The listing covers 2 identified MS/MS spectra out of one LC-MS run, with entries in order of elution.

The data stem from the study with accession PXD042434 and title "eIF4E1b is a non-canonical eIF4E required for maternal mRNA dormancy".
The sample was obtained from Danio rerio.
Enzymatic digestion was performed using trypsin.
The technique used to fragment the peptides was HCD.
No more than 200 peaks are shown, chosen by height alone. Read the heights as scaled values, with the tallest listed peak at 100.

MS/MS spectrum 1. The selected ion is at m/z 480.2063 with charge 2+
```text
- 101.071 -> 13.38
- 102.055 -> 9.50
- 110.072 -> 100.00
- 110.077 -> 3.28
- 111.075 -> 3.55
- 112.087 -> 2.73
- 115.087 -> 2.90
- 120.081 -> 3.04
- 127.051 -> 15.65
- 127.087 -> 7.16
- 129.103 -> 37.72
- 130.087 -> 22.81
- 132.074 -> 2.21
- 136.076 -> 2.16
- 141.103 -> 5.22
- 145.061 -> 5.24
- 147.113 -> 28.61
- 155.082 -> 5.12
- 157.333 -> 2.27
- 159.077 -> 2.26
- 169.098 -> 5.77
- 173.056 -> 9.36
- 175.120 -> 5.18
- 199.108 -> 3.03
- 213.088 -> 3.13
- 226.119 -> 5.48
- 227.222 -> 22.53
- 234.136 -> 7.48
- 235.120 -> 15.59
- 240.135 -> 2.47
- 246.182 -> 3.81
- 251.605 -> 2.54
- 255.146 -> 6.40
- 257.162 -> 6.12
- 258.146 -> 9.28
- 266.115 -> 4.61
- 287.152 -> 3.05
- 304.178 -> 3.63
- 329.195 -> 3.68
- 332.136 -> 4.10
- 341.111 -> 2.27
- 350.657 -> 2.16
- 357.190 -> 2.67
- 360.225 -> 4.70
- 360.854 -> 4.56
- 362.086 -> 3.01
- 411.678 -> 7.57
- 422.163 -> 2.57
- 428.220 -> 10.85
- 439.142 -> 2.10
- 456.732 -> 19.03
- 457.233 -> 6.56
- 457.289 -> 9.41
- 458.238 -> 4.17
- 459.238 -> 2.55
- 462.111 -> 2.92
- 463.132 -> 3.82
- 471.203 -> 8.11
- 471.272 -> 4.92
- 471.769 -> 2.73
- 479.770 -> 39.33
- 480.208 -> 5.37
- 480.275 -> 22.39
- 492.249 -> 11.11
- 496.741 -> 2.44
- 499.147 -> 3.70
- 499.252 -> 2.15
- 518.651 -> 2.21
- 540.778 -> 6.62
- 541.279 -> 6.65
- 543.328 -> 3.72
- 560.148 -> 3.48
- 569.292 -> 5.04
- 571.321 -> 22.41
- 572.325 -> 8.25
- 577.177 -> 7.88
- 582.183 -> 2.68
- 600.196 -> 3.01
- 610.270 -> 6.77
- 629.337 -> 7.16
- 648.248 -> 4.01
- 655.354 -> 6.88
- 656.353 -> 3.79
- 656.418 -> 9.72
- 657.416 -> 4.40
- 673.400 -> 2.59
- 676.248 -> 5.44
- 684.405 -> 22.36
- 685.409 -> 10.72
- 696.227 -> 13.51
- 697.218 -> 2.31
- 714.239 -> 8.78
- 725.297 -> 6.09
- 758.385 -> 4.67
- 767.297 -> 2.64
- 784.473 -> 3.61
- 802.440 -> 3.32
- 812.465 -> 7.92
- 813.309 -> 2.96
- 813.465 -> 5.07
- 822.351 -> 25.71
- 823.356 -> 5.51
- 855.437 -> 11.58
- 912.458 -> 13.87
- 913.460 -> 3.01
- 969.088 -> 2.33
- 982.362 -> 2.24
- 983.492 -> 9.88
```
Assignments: [(110.072, "imm(H)"), (111.075, "imm(H) isotope"), (129.103, "y1-H2O"), (130.087, "y1-NH3"), (147.113, "y1"), (235.120, "b2"), (246.182, "y2"), (332.136, "b3-H2O"), (360.225, "y3"), (362.086, "PDC[+45.9877] internal"), (411.678, "y7 2+"), (463.132, "PDC[+45.9877]T internal"), (471.203, "precursor-H2O 2+"), (480.208, "precursor 2+"), (499.147, "b4"), (577.177, "PDC[+45.9877]TN internal"), (582.183, "b5-H2O"), (600.196, "b5"), (610.270, "y5"), (676.248, "PDC[+45.9877]TNV internal"), (696.227, "b6-H2O"), (697.218, "b6-NH3"), (714.239, "b6"), (725.297, "y6"), (813.309, "b7"), (822.351, "y7"), (823.356, "y7 isotope")]
Peptide call: HPDC[+45.9877]TNVK
Probability: 90%
Species: Danio rerio

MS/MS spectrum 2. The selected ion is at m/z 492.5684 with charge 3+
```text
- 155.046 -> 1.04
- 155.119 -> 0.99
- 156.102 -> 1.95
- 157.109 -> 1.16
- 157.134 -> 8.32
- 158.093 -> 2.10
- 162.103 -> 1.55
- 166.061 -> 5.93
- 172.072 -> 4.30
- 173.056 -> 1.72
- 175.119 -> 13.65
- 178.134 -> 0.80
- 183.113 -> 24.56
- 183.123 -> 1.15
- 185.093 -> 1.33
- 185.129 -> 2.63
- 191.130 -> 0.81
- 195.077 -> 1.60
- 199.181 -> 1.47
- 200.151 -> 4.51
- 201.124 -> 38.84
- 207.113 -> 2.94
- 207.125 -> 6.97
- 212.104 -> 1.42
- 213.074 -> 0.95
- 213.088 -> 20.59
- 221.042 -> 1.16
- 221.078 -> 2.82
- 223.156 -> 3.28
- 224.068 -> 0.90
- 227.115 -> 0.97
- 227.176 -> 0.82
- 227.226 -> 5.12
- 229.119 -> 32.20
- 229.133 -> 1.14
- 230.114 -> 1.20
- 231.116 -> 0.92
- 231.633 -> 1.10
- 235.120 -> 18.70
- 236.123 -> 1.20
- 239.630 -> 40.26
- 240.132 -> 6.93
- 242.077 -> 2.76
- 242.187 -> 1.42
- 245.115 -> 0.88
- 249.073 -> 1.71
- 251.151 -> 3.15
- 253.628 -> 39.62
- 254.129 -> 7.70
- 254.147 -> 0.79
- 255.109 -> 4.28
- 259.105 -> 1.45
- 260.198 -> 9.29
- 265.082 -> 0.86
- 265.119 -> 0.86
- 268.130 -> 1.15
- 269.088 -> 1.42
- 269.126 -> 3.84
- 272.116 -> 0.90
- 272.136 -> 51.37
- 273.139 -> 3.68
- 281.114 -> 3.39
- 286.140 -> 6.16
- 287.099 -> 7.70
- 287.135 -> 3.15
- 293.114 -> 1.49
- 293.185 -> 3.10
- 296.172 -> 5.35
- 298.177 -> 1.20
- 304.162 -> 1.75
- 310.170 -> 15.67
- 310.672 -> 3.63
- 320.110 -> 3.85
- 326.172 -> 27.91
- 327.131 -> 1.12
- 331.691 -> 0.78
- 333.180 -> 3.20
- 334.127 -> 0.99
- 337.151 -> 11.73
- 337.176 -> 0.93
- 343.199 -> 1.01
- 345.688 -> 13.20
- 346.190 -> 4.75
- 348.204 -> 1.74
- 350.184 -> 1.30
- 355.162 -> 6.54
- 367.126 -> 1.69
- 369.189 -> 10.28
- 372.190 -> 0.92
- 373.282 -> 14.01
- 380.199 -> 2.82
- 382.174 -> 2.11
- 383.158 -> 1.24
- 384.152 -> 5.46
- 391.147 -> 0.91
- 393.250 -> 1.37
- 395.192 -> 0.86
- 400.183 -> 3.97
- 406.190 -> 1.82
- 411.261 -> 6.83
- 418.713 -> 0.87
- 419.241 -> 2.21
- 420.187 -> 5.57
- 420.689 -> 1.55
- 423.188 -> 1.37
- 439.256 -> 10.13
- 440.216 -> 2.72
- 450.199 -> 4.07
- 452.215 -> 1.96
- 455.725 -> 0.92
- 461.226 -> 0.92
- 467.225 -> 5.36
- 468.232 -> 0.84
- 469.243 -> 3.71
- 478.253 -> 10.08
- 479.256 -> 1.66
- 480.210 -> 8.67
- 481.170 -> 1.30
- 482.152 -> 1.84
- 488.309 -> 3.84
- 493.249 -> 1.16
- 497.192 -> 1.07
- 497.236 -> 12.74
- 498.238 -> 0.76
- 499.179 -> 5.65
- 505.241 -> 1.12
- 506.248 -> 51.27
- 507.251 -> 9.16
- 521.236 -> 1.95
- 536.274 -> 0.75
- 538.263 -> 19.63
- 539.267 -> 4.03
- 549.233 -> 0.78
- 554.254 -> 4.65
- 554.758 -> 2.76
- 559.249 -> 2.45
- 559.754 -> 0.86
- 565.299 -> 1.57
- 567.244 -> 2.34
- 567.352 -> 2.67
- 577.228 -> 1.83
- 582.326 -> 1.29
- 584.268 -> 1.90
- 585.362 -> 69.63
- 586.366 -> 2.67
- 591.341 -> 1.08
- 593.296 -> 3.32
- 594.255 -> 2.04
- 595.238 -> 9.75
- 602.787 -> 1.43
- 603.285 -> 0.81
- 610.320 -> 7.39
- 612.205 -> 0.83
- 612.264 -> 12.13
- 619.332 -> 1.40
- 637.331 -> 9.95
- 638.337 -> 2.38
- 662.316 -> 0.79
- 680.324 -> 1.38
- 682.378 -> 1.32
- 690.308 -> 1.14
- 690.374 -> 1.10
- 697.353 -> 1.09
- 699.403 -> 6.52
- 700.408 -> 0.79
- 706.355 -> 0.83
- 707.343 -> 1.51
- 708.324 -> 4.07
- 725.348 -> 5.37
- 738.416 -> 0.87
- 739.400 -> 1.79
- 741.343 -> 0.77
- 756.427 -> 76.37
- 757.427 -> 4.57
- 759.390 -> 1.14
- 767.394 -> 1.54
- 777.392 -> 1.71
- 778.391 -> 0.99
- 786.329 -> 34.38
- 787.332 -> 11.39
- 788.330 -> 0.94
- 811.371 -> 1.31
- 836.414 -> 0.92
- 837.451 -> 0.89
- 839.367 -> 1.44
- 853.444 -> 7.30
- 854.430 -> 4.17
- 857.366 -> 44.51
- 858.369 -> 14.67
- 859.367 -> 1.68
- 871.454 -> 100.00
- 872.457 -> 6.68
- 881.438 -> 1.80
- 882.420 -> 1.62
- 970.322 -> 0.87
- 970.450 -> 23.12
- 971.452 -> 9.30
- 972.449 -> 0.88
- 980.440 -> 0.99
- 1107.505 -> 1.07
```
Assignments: [(157.109, "y1-H2O"), (158.093, "y1-NH3"), (175.119, "y1"), (245.115, "b4-NH3 2+"), (253.628, "b4 2+"), (254.129, "b4 2+ isotope"), (255.109, "b2-NH3"), (272.136, "b2"), (273.139, "b2 isotope"), (287.135, "y2-NH3"), (304.162, "y2"), (310.170, "b5 2+"), (310.672, "b5 2+ isotope"), (320.110, "AC[+45.9877]V internal"), (334.127, "LAC[+45.9877] internal"), (337.176, "b6-NH3 2+"), (345.688, "b6 2+"), (346.190, "b6 2+ isotope"), (348.204, "PHL internal"), (369.189, "b3"), (391.147, "AC[+45.9877]VA internal"), (419.241, "PHLA internal"), (420.187, "b7 2+"), (420.689, "b7 2+ isotope"), (450.199, "y3-NH3"), (467.225, "y3"), (468.232, "y3 isotope"), (478.253, "a4"), (479.256, "a4 isotope"), (505.241, "b9 2+"), (506.248, "b4"), (507.251, "b4 isotope"), (521.236, "y4-NH3"), (538.263, "y4"), (539.267, "y4 isotope"), (554.254, "y9 2+"), (554.758, "y9 2+ isotope"), (591.341, "a5"), (602.787, "y10 2+"), (603.285, "y10 2+ isotope"), (619.332, "b5"), (637.331, "y5"), (638.337, "y5 isotope"), (690.374, "b6"), (786.329, "y6"), (787.332, "y6 isotope"), (788.330, "y6 2nd isotope"), (811.371, "a7"), (839.367, "b7"), (857.366, "y7"), (858.369, "y7 isotope"), (859.367, "y7 2nd isotope"), (970.450, "y8"), (971.452, "y8 isotope"), (972.449, "y8 2nd isotope"), (1107.505, "y9")]
Peptide call: RDPHLAC[+45.9877]VAYER
Probability: 90%